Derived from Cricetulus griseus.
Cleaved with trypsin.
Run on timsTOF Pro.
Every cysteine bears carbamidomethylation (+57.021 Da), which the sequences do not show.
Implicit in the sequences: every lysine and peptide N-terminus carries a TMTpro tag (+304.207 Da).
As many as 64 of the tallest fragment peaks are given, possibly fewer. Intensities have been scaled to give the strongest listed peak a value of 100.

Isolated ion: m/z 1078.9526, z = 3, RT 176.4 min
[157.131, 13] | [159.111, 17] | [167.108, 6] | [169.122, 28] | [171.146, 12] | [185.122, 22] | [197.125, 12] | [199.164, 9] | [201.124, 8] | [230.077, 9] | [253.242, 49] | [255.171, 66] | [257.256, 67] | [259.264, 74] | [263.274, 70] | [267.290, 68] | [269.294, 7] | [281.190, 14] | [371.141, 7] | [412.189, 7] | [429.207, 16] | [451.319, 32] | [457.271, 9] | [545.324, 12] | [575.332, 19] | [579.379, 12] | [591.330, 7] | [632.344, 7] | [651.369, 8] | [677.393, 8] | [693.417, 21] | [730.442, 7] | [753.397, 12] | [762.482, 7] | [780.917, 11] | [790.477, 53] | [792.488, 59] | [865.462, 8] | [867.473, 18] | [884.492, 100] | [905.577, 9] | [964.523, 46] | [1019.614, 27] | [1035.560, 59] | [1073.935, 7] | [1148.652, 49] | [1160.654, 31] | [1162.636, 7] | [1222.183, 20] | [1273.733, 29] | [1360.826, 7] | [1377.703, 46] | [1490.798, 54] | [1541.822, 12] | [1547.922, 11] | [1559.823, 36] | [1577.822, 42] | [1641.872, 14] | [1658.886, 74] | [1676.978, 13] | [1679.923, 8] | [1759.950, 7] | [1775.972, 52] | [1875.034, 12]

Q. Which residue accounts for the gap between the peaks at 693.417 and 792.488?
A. The observed gap, 99.071, agrees with the residue mass of valine (V), 99.068.

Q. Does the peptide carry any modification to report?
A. No modification to report.

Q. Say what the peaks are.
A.
m/z 451.319: y1
m/z 579.379: y2
m/z 693.417: y3
m/z 730.442: y10++
m/z 792.488: y4
m/z 865.462: b6
m/z 905.577: y5
m/z 964.523: b7
m/z 1019.614: y6
m/z 1035.560: b8
m/z 1148.652: b9
m/z 1360.826: y9
m/z 1377.703: b11
m/z 1490.798: b12
m/z 1559.823: b13-H2O
m/z 1577.822: b13
m/z 1658.886: b14-H2O
m/z 1775.972: b15
m/z 1875.034: b16

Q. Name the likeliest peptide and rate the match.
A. {"TSVDSAVAINDLSVVVDLLNIVNQK": "99%"}

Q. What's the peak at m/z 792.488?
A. m/z 792.488 is labelled y4, which refers to the last 4 residues (VNQK), charge 1+.